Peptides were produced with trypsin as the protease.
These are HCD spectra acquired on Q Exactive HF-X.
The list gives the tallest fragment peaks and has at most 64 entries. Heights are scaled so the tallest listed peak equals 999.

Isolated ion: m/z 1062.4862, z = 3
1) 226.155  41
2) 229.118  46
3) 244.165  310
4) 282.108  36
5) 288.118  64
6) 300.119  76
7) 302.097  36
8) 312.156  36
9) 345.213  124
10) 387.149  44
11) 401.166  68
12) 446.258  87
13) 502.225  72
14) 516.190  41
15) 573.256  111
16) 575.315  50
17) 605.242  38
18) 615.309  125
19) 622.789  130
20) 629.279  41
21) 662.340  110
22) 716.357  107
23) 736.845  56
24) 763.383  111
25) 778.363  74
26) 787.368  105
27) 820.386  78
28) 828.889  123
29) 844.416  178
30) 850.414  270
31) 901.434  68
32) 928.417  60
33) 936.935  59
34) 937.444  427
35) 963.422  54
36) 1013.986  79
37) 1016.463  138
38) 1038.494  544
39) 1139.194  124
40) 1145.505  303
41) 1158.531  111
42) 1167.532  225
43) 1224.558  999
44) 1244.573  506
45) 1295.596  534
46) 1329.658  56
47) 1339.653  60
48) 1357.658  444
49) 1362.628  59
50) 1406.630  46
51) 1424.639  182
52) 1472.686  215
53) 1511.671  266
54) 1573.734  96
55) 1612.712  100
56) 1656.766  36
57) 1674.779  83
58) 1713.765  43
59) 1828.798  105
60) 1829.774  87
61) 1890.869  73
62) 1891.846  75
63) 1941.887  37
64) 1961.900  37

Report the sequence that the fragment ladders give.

Precursor neutral mass is 3184.437 Da (m/z 1062.4862, charge state 3+).

Starting from water plus a proton (19.018), the y series reads from the C-terminus:
y2 244.165: +225.147 = possibly K + P
y3 345.213: +101.048 = T
y4 446.258: +101.045 = T
y6 662.340: +216.082 = possibly C + L/I, or D + T, or E + S
y7 763.383: +101.043 = T
y8 850.414: +87.031 = S
y9 937.444: +87.030 = S
y10 1038.494: +101.050 = T
y11 1167.532: +129.038 = E
y12 1224.558: +57.026 = G
y13 1295.596: +71.038 = A
y14 1424.639: +129.043 = E
y15 1511.671: +87.032 = S
y16 1612.712: +101.041 = T
y17 1713.765: +101.053 = T
y18 1828.798: +115.033 = D
y19 1941.887: +113.089 = L/I
What remains between the final y ion and the whole peptide (MH+)? 1243.56 = a gap that this step does not resolve

Starting from a proton (1.007), the b series reads from the N-terminus:
b 502.225: +501.218 = a gap that this step does not resolve
b 615.309: +113.084 = L/I
b 716.357: +101.048 = T
b 844.416: +128.059 = Q
b 901.434: +57.018 = G
b 1016.463: +115.029 = D
b 1145.505: +129.042 = E
b 1244.573: +99.068 = V
b 1357.658: +113.085 = L/I
b 1472.686: +115.028 = D
b 1573.734: +101.048 = T
b 1674.779: +101.045 = T
b 1890.869: +216.090 = possibly C + L/I, or D + T, or E + S
b 1961.900: +71.031 = A

So far the sequence reads [501.218 Da]LTQGDEVLDTTSEAGETSST[216.082 Da]TT[225.147 Da], with masses in place of the unread parts. Read L as L or I.

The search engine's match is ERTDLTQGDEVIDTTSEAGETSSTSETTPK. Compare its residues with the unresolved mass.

501.218 = ERTD (calculated 501.218)
216.082 = SE (calculated 216.075)
225.147 = PK (calculated 225.148)
The peptide's calculated mass is 3184.438 Da.

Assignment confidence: 99%
Fragment ions:
* 226.155 = y2-H2O
* 229.118 = internal DL
* 244.165 = y2
* 288.118 = internal SEA
* 302.097 = internal GDE
* 345.213 = y3
* 387.149 = internal EAGE
* 401.166 = internal GDEV
* 446.258 = y4
* 502.225 = b4
* 573.256 = b10++
* 615.309 = b5
* 622.789 = b11++
* 662.340 = y6
* 716.357 = b6
* 736.845 = b13++
* 763.383 = y7
* 778.363 = b14-H2O++
* 787.368 = b14++
* 828.889 = b15-H2O++
* 844.416 = b7
* 850.414 = y8
* 901.434 = b8
* 937.444 = y9
* 1016.463 = b9
* 1038.494 = y10
* 1145.505 = b10
* 1167.532 = y11
* 1224.558 = y12
* 1244.573 = b11
* 1295.596 = y13
* 1329.658 = a12
* 1339.653 = b12-H2O
* 1357.658 = b12
* 1406.630 = y14-H2O
* 1424.639 = y14
* 1472.686 = b13
* 1511.671 = y15
* 1573.734 = b14
* 1612.712 = y16
* 1656.766 = b15-H2O
* 1674.779 = b15
* 1713.765 = y17
* 1828.798 = y18
* 1890.869 = b17
* 1941.887 = y19
* 1961.900 = b18